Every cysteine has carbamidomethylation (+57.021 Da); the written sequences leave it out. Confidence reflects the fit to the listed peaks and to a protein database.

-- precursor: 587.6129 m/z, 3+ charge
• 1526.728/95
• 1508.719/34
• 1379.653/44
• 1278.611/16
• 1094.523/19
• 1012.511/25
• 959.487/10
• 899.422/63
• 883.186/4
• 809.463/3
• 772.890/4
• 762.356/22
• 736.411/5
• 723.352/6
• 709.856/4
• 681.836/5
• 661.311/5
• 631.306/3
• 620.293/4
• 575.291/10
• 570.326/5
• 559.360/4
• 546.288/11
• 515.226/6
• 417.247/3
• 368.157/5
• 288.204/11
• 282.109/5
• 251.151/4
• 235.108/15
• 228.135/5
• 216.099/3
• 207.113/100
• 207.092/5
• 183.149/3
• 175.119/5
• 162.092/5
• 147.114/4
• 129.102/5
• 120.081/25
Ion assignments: [(175.119, "y1 +R"), (288.204, "y2 +I"), (417.247, "y3 +E"), (546.288, "y4 +E"), (661.311, "y5 +D"), (762.356, "y6 +T"), (899.422, "y7 +H"), (1012.511, "y8 +L"), (575.291, "y9²⁺ +H"), (1278.611, "y10 +E"), (1379.653, "y11 +T"), (1526.728, "y12 +F"), (235.108, "b2 +SF"), (631.306, "y10-NH3²⁺"), (1508.719, "y12-H2O"), (207.113, "a2"), (251.151, "internal HL"), (368.157, "internal TEH"), (515.226, "internal FTEH"), (120.081, "F immonium")]
Candidates, best first:
1) SFFTEHLHTDEEIR, secure
Molecular formula: C78H113N21O26 | Precursor error: +0.2 ppm | Backbone bonds with an ion: 12 of 13 | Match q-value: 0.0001

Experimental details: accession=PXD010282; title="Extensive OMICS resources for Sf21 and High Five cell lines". Species listed for the study: Spodoptera frugiperda and Trichoplusia ni. Conditions of this sample: strain: High Five; material: cells; extract: tryptic peptides, high pH reversed-phase prefractionated; method: MaxQuant Andromeda peak list, HCD FTMS. The digesting enzyme was trypsin. The software merged each recognised isotope cluster into one peak at charge 1.